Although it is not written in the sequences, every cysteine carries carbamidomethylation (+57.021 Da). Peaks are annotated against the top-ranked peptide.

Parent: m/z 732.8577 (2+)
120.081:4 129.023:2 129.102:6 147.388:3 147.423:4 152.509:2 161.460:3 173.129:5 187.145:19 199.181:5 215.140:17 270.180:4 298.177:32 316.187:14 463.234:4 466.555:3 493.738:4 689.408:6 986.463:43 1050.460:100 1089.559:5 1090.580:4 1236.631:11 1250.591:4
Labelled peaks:
| m/z | ion |
|---|---|
| 1050.460 | y9 |
| 1250.591 | y11 +TV |
| 215.140 | b2 +TL |
| 316.187 | b3 +T |
| 129.102 | y1-H2O |
| 986.463 | y9-CH4SO |
| 298.177 | b3-H2O |
| 187.145 | a2 |
Ranked matches:
#1 TLTVPCM(ox)DAEALK (confidence 0.90)
PTMs: oxidation on M7 | Molecular formula: C61H105N15O22S2 | Precursor mass error: +0.6 ppm | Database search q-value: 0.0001 | Protein match: Large ribosomal subunit protein uL1 (LOC113492909, A0A7E5VDT0) | Location: 79-91 | Stretches of unproven order: T1-L2, P5-K13

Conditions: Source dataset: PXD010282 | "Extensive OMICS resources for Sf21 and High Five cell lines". Species listed for the study: Spodoptera frugiperda and Trichoplusia ni. Protein digestion was performed with trypsin. Peaks come from MaxQuant's processed lists, in which most multiply charged fragments are given as 1+.